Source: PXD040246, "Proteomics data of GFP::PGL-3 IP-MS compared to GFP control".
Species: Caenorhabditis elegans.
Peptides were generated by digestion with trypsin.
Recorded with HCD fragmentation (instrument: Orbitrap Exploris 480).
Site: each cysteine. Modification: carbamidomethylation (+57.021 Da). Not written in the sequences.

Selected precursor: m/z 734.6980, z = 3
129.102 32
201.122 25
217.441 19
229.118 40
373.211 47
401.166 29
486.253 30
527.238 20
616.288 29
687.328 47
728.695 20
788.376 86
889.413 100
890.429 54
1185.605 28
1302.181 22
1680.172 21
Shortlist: {"LDDGILKETEAQTTAENPEK": "90%"}
PTMs: none
Precursor error: +1.0 ppm
Share of listed intensity explained: 74%
Peak assignments:
- 129.102: y1-H2O
- 201.122: a2
- 229.118: b2
- 373.211: y3
- 401.166: b4
- 616.288: y5
- 687.328: y6
- 728.695: prec-H2O+++
- 788.376: y7
- 889.413: y8
- 1185.605: b11